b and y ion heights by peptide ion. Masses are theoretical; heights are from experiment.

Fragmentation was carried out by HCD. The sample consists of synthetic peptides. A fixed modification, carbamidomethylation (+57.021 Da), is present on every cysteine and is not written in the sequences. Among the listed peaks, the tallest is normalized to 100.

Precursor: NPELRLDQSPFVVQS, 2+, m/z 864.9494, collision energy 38
106.05 / 20 <y1>
212.10 / 32 <b2>
234.11 / 46 <y2>
333.18 / 13 <y3>
341.15 / 20 <b3>
419.72 / 4 <b7(2+)>
454.23 / 9 <b4>
483.75 / 18 <b8(2+)>
527.27 / 34 <b9(2+)>
575.80 / 26 <b10(2+)>
610.33 / 23 <b5>
649.33 / 7 <b11(2+)>
676.37 / 4 <y6>
723.41 / 9 <b6>
838.44 / 97 <b7>
966.50 / 39 <b8>
1053.53 / 100 <b9>
1150.59 / 3 <b10>
1275.67 / 3 <y11>
1297.65 / 60 <b11>
1388.75 / 2 <y12>
1396.72 / 27 <b12>
1495.79 / 8 <b13>

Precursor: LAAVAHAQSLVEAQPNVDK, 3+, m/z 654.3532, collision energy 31
147.11 / 18 <y1>
185.13 / 33 <b2>
256.17 / 7 <b3>
262.14 / 11 <y2>
361.21 / 6 <y3>
425.23 / 14 <b9(2+)>
450.72 / 3 <y8(2+)>
475.25 / 5 <y4>
481.77 / 6 <b10(2+)>
531.31 / 4 <b11(2+)>
563.33 / 4 <b6>
572.30 / 100 <y5>
595.83 / 7 <b12(2+)>
634.37 / 5 <b7>
700.36 / 12 <y6>
762.43 / 10 <b8>
768.39 / 5 <y14(2+)>
771.40 / 34 <y7>
803.91 / 5 <y15(2+)>
849.46 / 31 <b9>
850.46 / 14 <b17(2+)>
853.45 / 7 <y16(2+)>
888.97 / 25 <y17(2+)>
900.44 / 50 <y8>
924.48 / 21 <y18(2+)>
962.54 / 29 <b10>
999.51 / 25 <y9>
1061.61 / 10 <b11>
1112.59 / 7 <y10>
1199.63 / 5 <y11>
1398.72 / 3 <y13>

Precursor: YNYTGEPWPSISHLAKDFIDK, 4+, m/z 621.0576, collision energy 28
147.11 / 3 <y1>
262.14 / 3 <y2>
278.11 / 11 <b2>
441.18 / 2 <b3>
475.27 / 1 <y8(2+)>
490.94 / 32 <y13(3+)>
522.29 / 3 <y4>
542.22 / 3 <b4>
585.31 / 13 <y15(3+)>
587.32 / 2 <y10(2+)>
599.25 / 2 <b5>
637.32 / 1 <y5>
643.86 / 3 <y11(2+)>
687.37 / 8 <y12(2+)>
728.29 / 8 <b6>
735.37 / 2 <y19(3+)>
735.90 / 100 <y13(2+)>
765.41 / 2 <y6>
825.34 / 8 <b7>
828.94 / 4 <y14(2+)>
836.45 / 2 <y7>
877.47 / 9 <y15(2+)>
949.54 / 2 <y8>
970.50 / 2 <y17(2+)>
1021.02 / 1 <y18(2+)>

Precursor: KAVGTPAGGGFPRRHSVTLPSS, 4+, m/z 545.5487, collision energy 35
106.05 / 38 <y1>
193.08 / 3 <y2>
200.14 / 10 <b2>
277.67 / 1 <b6(2+)>
290.13 / 17 <y3>
299.21 / 10 <b3>
313.19 / 1 <b7(2+)>
356.23 / 3 <b4>
457.28 / 24 <b5>
497.28 / 1 <b15(3+)>
559.31 / 2 <b17(3+)>
574.97 / 1 <y17(3+)>
592.99 / 35 <b18(3+)>
630.69 / 100 <b19(3+)>
663.04 / 5 <b20(3+)>
682.39 / 4 <b8>
692.05 / 20 <b21(3+)>
692.38 / 24 <y12(2+)>
749.40 / 2 <y14(2+)>
777.91 / 20 <y15(2+)>
788.93 / 2 <b16(2+)>
796.43 / 17 <b10>
813.43 / 7 <y16(2+)>
861.96 / 3 <y17(2+)>
888.98 / 11 <b18(2+)>

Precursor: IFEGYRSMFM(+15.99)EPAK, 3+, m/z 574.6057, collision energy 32
147.11 / 19 <y1>
218.15 / 5 <y2>
261.16 / 18 <b2>
315.20 / 48 <y3>
444.25 / 5 <y4>
591.28 / 3 <y5>
638.30 / 4 <y10(2+)>
666.81 / 42 <y11(2+)>
731.33 / 100 <y12(2+)>
738.35 / 4 <y6>
804.86 / 91 <y13(2+)>
956.42 / 3 <y8>

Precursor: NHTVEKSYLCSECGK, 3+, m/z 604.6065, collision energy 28
147.11 / 17 <y1>
204.13 / 17 <y2>
252.11 / 77 <b2>
353.16 / 9 <b3>
364.16 / 27 <y3>
427.18 / 9 <y7(2+)>
452.23 / 7 <b4>
480.23 / 10 <b8(2+)>
493.21 / 10 <y4>
580.24 / 24 <y5>
581.27 / 16 <b5>
616.28 / 16 <y10(2+)>
616.79 / 15 <b10(2+)>
680.80 / 16 <y11(2+)>
709.36 / 8 <b6>
730.33 / 27 <y12(2+)>
740.27 / 56 <y6>
780.86 / 100 <y13(2+)>
833.35 / 7 <b14(2+)>
849.38 / 19 <y14(2+)>
853.35 / 31 <y7>
1016.42 / 11 <y8>
1103.45 / 15 <y9>

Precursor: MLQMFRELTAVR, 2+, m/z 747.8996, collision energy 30
175.12 / 100 <y1>
245.13 / 58 <b2>
345.22 / 7 <y3>
373.19 / 26 <b3>
446.27 / 8 <y4>
559.36 / 18 <y5>
625.84 / 8 <y10(2+)>
688.40 / 6 <y6>
807.40 / 8 <b6>
936.44 / 9 <b7>
1221.61 / 12 <b10>
1320.68 / 48 <b11>

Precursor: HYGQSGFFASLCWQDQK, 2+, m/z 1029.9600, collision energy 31
147.11 / 13 <y1>
275.17 / 34 <y2>
301.13 / 100 <b2>
358.15 / 15 <b3>
390.20 / 31 <y3>
486.21 / 20 <b4>
518.26 / 21 <y4>
704.34 / 25 <y5>
777.33 / 21 <b7>
864.37 / 35 <y6>
924.40 / 27 <b8>
977.45 / 31 <y7>
995.44 / 36 <b9>
1064.48 / 35 <y8>
1082.47 / 18 <b10>
1135.52 / 38 <y9>
1195.55 / 25 <b11>
1282.59 / 25 <y10>
1355.58 / 44 <b12>
1486.68 / 20 <y12>
1541.66 / 17 <b13>
1573.71 / 27 <y13>
1758.79 / 22 <y15>
1784.75 / 20 <b15>
1921.85 / 14 <y16>

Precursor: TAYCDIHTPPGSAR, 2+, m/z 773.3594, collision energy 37
173.09 / 9 <b2>
487.26 / 10 <y5>
584.32 / 100 <y6>
611.21 / 12 <b5>
685.36 / 35 <y7>
822.42 / 33 <y8>
935.51 / 17 <y9>
1210.56 / 10 <y11>

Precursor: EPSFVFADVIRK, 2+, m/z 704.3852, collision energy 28
147.11 / 4 <y1>
227.10 / 3 <b2>
303.21 / 9 <y2>
314.13 / 3 <b3>
416.30 / 6 <y3>
424.75 / 4 <y7(2+)>
461.20 / 6 <b4>
474.29 / 6 <y8(2+)>
515.37 / 17 <y4>
547.82 / 6 <y9(2+)>
560.27 / 9 <b5>
591.34 / 17 <y10(2+)>
630.39 / 20 <y5>
631.33 / 1 <b11(2+)>
639.86 / 28 <y11(2+)>
701.43 / 43 <y6>
707.34 / 2 <b6>
778.38 / 1 <b7>
848.50 / 100 <y7>
893.40 / 2 <b8>
947.57 / 36 <y8>
1094.64 / 7 <y9>
1181.67 / 11 <y10>
1261.66 / 2 <b11>

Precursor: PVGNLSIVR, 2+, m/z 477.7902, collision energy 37
175.12 / 15 <y1>
197.13 / 12 <b2>
254.15 / 4 <b3>
274.19 / 3 <y2>
368.19 / 4 <b4>
387.27 / 4 <y3>
474.30 / 13 <y4>
481.28 / 1 <b5>
587.39 / 8 <y5>
701.43 / 8 <y6>
758.45 / 100 <y7>
857.52 / 44 <y8>

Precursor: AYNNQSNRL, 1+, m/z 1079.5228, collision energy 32
235.11 / 23 <b2>
288.20 / 24 <y2>
349.15 / 21 <b3>
402.25 / 31 <y3>
463.19 / 44 <b4>
489.28 / 18 <y4>
591.25 / 47 <b5>
617.34 / 31 <y5>
731.38 / 23 <y6>
948.43 / 100 <b8>

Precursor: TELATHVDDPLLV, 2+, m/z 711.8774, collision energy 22
118.09 / 2 <y1>
231.10 / 7 <b2>
231.17 / 59 <y2>
344.18 / 3 <b3>
344.25 / 1 <y3>
415.22 / 1 <b4>
441.31 / 14 <y4>
491.73 / 2 <b9(2+)>
516.27 / 1 <b5>
540.25 / 51 <b10(2+)>
556.33 / 2 <y5>
596.80 / 92 <b11(2+)>
653.33 / 98 <b6>
653.34 / 98 <b12(2+)>
752.39 / 3 <b7>
770.43 / 1 <y7>
867.42 / 4 <b8>
907.49 / 1 <y8>
982.45 / 22 <b9>
1008.54 / 1 <y9>
1079.50 / 9 <b10>
1192.58 / 100 <b11>
1305.67 / 5 <b12>